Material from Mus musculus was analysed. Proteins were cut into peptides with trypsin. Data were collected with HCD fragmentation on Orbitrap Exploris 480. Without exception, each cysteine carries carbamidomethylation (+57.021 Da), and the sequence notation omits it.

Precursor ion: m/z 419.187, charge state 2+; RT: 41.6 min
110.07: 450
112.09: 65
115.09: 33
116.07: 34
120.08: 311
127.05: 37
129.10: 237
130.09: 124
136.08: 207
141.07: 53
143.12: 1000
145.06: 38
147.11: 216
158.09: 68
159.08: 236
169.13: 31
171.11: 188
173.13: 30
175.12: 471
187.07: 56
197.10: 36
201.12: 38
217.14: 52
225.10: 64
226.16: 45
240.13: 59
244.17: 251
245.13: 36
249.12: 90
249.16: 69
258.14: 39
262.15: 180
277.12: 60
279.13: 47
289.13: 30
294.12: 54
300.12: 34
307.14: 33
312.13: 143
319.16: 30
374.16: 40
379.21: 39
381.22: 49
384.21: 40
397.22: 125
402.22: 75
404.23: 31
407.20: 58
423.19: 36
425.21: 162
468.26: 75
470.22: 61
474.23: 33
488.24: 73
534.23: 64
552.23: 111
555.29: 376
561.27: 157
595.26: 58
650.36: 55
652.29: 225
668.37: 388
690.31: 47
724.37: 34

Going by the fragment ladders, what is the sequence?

Taking the precursor at m/z 419.187 with its charge of 2+, we get a neutral mass of 836.359 Da.

From the C-terminus, the y series, with water plus one proton (19.018) as its origin:
y1 175.12: +156.10 = R
y2 262.15: +87.03 = S
y4 474.23: +212.08 = a gap that could be D + P
y5 561.27: +87.04 = S
y6 690.31: +129.04 = E
The last y ion falls 147.06 short of MH+, which corresponds to F

That gives FES<gap 212.08>SR; these steps do not settle the rest.

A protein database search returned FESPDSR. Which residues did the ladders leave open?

Gap 212.08 -> PD (212.080)
Whole peptide: calculated 836.366 Da, measured 836.359.

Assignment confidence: highly likely, 90%
Fragment matches: Imm-R-NH3 (112.09), Imm-F (120.08), y1-NH3 (158.09), y1 (175.12), a2 (249.12), y2 (262.15), b2 (277.12), y4 (474.23), y5 (561.27), y6 (690.31)